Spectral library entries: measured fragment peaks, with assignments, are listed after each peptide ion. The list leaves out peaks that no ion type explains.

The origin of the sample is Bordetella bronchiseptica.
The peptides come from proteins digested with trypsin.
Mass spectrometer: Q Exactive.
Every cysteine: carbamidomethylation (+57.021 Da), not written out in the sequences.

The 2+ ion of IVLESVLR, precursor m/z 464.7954
112.087, int 25 = Imm-R-NH3
158.092, int 71 = y1-NH3
175.119, int 247 = y1
185.165, int 980 = a2
213.160, int 351 = b2
215.138, int 77 = LE-CO internal
243.133, int 99 = LE internal
271.178, int 127 = y2-NH3
288.202, int 57 = y2
312.155, int 72 = LES-H2O internal
330.165, int 46 = LES internal
387.272, int 35 = y3
474.302, int 295 = y4
585.330, int 80 = y5-H2O
603.346, int 324 = y5
716.429, int 1000 = y6
815.496, int 200 = y7
How sure: 99%

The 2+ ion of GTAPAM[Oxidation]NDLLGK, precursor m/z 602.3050
129.103, int 1000 = y1-H2O
130.087, int 401 = y1-NH3
131.082, int 100 = a2
141.066, int 426 = b2-H2O
147.113, int 573 = y1
159.076, int 119 = b2
186.124, int 106 = y2-H2O
204.134, int 343 = y2
212.103, int 217 = b3-H2O
317.218, int 119 = y3
343.160, int 136 = NDL internal
487.753, int 204 = y9++
545.202, int 116 = PAM[Oxidation]ND internal
806.403, int 98 = y7
813.446, int 132 = y8-CH4SO
877.442, int 102 = y8
974.494, int 124 = y9
How sure: 99%

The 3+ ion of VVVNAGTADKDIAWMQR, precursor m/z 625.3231
141.066, int 48 = GT-H2O internal
158.092, int 94 = y1-NH3
159.076, int 44 = GT internal
159.091, int 86 = Imm-W
171.149, int 1000 = a2
175.119, int 191 = y1
186.087, int 115 = NA internal
199.144, int 553 = b2
212.103, int 73 = AGT-H2O internal
214.118, int 214 = VN internal
230.112, int 34 = AGT internal
243.108, int 40 = NAG internal
244.129, int 51 = DK internal
285.155, int 70 = VNA internal
286.149, int 54 = y2-NH3
303.177, int 84 = y2
313.186, int 54 = VVN internal
434.218, int 157 = y3
620.297, int 215 = y4
691.334, int 280 = y5
696.335, int 57 = y12++
731.863, int 65 = y13++
788.876, int 82 = y14++
804.418, int 207 = y6
838.415, int 71 = y15++
919.445, int 220 = y7
1047.540, int 113 = y8
1162.565, int 126 = y9
1233.601, int 92 = y10
1334.652, int 44 = y11
1391.672, int 57 = y12
1462.710, int 37 = y13
How sure: 99%

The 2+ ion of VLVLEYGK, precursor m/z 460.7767
102.056, int 56 = Imm-E
129.103, int 314 = y1-H2O
130.087, int 157 = y1-NH3
136.076, int 297 = Imm-Y
147.113, int 237 = y1
185.165, int 1000 = a2
186.124, int 67 = y2-H2O
187.107, int 34 = y2-NH3
204.134, int 281 = y2
213.160, int 558 = b2
215.139, int 41 = LE-CO internal
243.135, int 124 = LE internal
342.203, int 139 = VLE internal
367.198, int 424 = y3
478.229, int 88 = y4-H2O
496.241, int 165 = y4
609.324, int 175 = y5
708.395, int 219 = y6
821.479, int 59 = y7
How sure: 99%